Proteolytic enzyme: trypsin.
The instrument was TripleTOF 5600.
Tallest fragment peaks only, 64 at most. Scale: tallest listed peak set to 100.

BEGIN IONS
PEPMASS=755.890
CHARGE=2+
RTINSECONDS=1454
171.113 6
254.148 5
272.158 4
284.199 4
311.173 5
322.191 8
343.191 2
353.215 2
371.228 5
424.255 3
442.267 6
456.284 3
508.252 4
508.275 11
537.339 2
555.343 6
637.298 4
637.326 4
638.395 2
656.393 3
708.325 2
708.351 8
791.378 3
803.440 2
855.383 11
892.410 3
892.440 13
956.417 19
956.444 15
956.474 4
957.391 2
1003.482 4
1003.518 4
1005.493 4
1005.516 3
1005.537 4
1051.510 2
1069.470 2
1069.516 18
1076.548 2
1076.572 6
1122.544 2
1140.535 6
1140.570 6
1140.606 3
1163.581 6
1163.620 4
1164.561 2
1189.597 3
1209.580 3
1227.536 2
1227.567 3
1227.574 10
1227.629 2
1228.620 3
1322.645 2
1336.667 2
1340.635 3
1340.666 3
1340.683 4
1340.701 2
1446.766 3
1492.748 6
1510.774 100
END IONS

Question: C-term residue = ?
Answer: Arginine (R).

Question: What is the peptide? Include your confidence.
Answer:
#1 VALSALTM[Oxidation]AEWFR [confident]

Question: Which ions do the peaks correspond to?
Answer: b2 = 171.113, b3 = 284.199, y2 = 322.191, b4-H2O = 353.215, b4 = 371.228, b5-H2O = 424.255, b5 = 442.267, y3 = 508.275, b6-H2O = 537.339, b6 = 555.343, y4 = 637.298, b7-H2O = 638.395, b7 = 656.393, y5 = 708.351, b8 = 803.440, y6 = 855.383, y7 = 956.417, b10 = 1003.518, y8-CH4SO = 1005.516, y8-H2O = 1051.510, y8 = 1069.516, y9-CH4SO = 1076.548, y9-H2O = 1122.544, y9 = 1140.535, y10-CH4SO = 1163.581, b11 = 1189.597, y10-H2O = 1209.580, y10 = 1227.574, y11-H2O = 1322.645, b12 = 1336.667, y11 = 1340.666, p = 1510.774

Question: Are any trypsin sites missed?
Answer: No.